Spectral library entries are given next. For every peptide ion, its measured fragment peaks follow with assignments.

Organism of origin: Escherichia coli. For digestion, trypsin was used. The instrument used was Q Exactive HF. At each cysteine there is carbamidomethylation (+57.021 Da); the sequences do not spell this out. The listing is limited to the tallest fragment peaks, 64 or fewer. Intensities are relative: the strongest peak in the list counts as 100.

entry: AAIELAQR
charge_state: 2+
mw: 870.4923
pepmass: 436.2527
70.065 [12] 72.082 [14] 74.062 [3] 84.076 [17] 86.097 [100] [Imm-L/I]
87.098 [5] 101.076 [7] 102.069 [7] 104.055 [6] 110.073 [4]
115.087 [21] [a2] 120.082 [15] 127.089 [3] 129.103 [24] 130.090 [6]
136.078 [12] 143.093 [17] 147.115 [5] 155.088 [3] 157.131 [4]
171.108 [2] 172.111 [5] 173.104 [2] 175.122 [10] [y1] 183.127 [6]
185.148 [7] 187.110 [2] 199.164 [2] 200.113 [3] 211.148 [3]
213.160 [3] 215.141 [7] 218.153 [2] 226.119 [2] 233.169 [2]
235.140 [10] 240.170 [3] 243.136 [9] 256.165 [5] [b3] 272.162 [5]
276.171 [3] 303.183 [2] [y2] 314.165 [2] 334.734 [3] 361.190 [2]
365.219 [3] [y6++] 365.725 [2] 371.232 [3] 374.214 [9] [y3] 375.223 [2]
380.186 [7] 382.204 [2] 385.233 [4] 386.219 [3] 405.757 [2]
414.242 [2] 446.263 [3] 487.298 [15] [y4] 589.292 [3] 611.277 [6]
613.367 [5] 616.336 [21] [y5] 674.384 [2] 729.423 [6] [y6]
Match probability: 0.99

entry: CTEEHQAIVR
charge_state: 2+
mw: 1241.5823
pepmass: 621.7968
92.056 [21] 126.753 [12] 133.044 [25] [a1] 175.122 [55] [y1] 189.070 [13]
234.094 [21] [a2] 262.090 [46] [b2] 274.190 [25] [y2] 276.834 [13] 387.275 [13] [y3]
391.134 [19] [b3] 447.251 [11] 458.316 [29] [y4] 541.794 [19] [y9++] 567.299 [20]
584.697 [14] 586.379 [57] [y5] 612.792 [90] 613.285 [100] [p-NH3++] 723.443 [77] [y6]
852.480 [22] [y7] 853.469 [15] 981.512 [22] [y8]
Match probability: 0.99

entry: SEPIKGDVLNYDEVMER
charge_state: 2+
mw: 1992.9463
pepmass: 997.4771
175.119 [9] [y1] 183.148 [22] [internal PI-CO] 189.087 [5] [a2] 211.144 [20] [internal PI] 217.081 [11] [b2]
228.170 [1] 242.186 [1] [internal IK] 286.141 [2] [a3] 301.151 [2] [internal KGD] 304.161 [1] [y2]
314.134 [26] [b3] 339.238 [36] [internal PIK] 396.261 [2] [internal PIKG] 399.224 [8] [a4] 400.215 [4] [internal KGDV]
409.208 [1] [b4-H2O] 427.218 [14] [b4] 435.203 [6] [y3] 511.289 [6] [internal PIKGD] 513.303 [3]
534.268 [7] [y4] 610.357 [8] [internal PIKGDV] 612.335 [5] [b6] 663.311 [13] [y5] 723.437 [6]
727.361 [8] [b7] 775.867 [1] [y13-NH3++] 778.334 [6] [y6] 784.372 [37] [y13++] 826.427 [6] [b8]
840.918 [1] [y14++] 869.912 [2] 880.443 [3] [y15-H2O++] 880.930 [8] [y15-NH3++] 889.442 [100] [y15++]
939.521 [4] [b9] 940.505 [2] 941.399 [9] [y7] 944.955 [4] [y16-H2O++] 953.961 [2] [y16++]
954.478 [3] 970.460 [1] 970.954 [2] 988.473 [4] [p-H2O++] 988.968 [10] [p-NH3++]
995.470 [2] 1055.442 [17] [y8] 1115.566 [1] 1168.527 [21] [y9] 1267.597 [13] [y10]
1280.662 [4] 1281.646 [3] 1331.646 [4] [b12] 1382.628 [9] [y11] 1422.623 [1] [y12-NH3]
1439.644 [68] [y12] 1560.745 [2] 1567.742 [20] [y13] 1570.712 [1] 1680.824 [3] [y14]
1682.825 [3] 1777.875 [4] [y15] 1820.807 [2]
Match probability: 0.99